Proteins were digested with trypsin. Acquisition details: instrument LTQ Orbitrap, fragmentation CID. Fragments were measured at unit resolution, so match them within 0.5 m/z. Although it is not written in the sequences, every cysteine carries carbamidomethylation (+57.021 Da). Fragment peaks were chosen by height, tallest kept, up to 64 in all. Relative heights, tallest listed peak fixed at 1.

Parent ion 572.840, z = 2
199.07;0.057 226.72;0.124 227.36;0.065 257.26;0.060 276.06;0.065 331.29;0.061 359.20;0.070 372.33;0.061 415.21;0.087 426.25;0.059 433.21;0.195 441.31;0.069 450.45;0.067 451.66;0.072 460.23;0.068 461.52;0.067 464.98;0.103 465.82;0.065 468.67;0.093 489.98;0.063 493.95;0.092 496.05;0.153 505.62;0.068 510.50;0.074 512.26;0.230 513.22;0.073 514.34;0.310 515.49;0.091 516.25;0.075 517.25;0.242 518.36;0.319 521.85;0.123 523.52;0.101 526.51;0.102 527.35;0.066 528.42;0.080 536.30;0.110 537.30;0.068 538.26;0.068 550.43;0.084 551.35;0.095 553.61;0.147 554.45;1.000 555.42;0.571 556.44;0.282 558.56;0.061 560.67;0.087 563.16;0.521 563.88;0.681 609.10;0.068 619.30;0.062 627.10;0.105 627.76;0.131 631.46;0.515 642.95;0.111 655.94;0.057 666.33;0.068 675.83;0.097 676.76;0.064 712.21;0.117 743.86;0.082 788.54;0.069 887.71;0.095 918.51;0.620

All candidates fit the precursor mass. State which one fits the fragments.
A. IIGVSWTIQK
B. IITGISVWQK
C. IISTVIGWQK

IISTVIGWQK, labeled C. Looking at matched b and y ions, we get 6 for A, 6 for B and 10 for C.

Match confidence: near certain, 99%
Interpreted peaks: y4 at 518.36, y5 +I at 631.46, y8 +STV at 918.51, b2 +II at 227.36, b4 +ST at 415.21, b5 +V at 514.34, y2-H2O at 257.26, b7-H2O at 666.33, a2 at 199.07, p-H2O 2+ at 563.88, b5 M+1 at 515.49